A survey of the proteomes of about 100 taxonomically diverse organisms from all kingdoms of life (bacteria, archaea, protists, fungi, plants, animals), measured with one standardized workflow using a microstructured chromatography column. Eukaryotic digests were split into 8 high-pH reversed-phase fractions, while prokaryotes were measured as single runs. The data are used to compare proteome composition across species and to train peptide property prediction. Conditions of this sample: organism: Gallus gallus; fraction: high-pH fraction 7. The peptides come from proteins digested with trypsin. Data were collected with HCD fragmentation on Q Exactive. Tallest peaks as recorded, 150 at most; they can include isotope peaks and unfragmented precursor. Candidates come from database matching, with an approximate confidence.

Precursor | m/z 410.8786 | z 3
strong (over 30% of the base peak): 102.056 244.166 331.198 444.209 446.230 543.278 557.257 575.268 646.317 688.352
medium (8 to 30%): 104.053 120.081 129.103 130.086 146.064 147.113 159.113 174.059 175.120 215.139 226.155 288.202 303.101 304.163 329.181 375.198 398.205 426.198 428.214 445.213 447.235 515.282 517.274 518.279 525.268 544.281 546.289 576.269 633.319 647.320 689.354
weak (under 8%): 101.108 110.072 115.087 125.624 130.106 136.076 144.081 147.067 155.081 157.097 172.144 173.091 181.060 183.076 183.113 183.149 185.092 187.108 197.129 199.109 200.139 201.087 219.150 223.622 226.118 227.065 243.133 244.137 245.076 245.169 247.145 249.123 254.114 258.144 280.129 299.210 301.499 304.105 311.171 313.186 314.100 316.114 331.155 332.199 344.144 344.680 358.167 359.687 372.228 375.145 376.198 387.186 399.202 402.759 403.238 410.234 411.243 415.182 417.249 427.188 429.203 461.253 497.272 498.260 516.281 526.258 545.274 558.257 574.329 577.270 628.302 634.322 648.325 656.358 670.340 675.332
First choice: KAEDVLEDSPK 99%
Modified residues: none
Chemical formula: C52H87N13O21
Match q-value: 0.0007
Source protein: Heparin binding growth factor (HDGF, A0A8V1AE27)
Position in protein: 264-274
Protein's organism: Gallus gallus
Neutral mass: 1229.614 Da
Order taken from the database: K1-A2
Ion assignments: 101.108 = a1 | 102.056 = immonium E | 129.103 = y1-H2O | 130.086 = y1-NH3 | 130.106 = y1-H2O 13C | 147.113 = y1 | 157.097 = y3-H2O^2 | 172.144 = a2 | 173.091 = internal-AE-CO | 183.076 = internal-AE-H2O | 183.113 = b2-NH3 | 185.092 = internal-SP | 200.139 = b2 | 201.087 = internal-AE | 215.139 = internal-LE-CO | 226.155 = y2-H2O | 227.065 = internal-ED-H2O | 243.133 = internal-LE | 244.137 = internal-LE 13C | 244.166 = y2 | 245.076 = internal-ED | 245.169 = y2 13C | 311.171 = b3-H2O | 313.186 = y3-H2O | 316.114 = internal-AED | 329.181 = b3 | 331.198 = y3 | 332.199 = y3 13C | 344.144 = internal-EDV | 344.680 = y6^2 | 415.182 = internal-AEDV | 426.198 = b4-H2O | 428.214 = y4-H2O | 429.203 = y4-NH3 | 444.209 = b4 | 445.213 = b4 13C | 446.230 = y4 | 447.235 = y4 13C | 515.282 = a5 | 516.281 = a5 13C | 525.268 = b5-H2O | 543.278 = b5 | 544.281 = b5 13C | 557.257 = y5-H2O | 558.257 = y5-H2O 13C | 575.268 = y5 | 576.269 = y5 13C | 577.270 = y5 13C2 | 656.358 = b6 | 670.340 = y6-H2O | 688.352 = y6 | 689.354 = y6 13C